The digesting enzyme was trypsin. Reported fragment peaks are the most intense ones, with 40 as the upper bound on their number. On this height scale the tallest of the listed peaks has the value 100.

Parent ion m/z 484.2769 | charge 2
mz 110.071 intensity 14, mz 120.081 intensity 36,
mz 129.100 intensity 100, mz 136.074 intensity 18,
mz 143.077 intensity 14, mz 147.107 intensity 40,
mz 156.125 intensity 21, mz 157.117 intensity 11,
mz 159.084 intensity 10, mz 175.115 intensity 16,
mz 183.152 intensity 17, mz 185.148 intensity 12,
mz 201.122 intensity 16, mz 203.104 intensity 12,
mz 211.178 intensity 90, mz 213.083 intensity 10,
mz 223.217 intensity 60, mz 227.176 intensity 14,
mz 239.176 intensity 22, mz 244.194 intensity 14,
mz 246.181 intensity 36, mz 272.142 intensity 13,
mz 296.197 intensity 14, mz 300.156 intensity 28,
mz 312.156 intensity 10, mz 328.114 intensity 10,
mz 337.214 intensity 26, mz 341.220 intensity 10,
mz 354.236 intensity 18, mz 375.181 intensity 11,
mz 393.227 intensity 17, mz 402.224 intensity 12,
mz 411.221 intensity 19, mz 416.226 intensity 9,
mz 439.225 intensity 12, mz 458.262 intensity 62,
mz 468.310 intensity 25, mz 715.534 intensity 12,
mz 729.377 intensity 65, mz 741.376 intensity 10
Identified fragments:
211.178	a2+
239.176	b2+
246.181	y2+
296.197	b3+
312.156	internal VDP
328.114	internal DPD
458.262	y4+
729.377	y7+
Proposed peptides:
- [Delta:H(2)C(2)]-VLGVDPDVK | 85%
Calculated monoisotopic mass: 966.5386 Da
Matched intensity: 32%
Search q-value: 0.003
Stretches of unproven order: V1-L2, V4-D5, P6-D7, V8-K9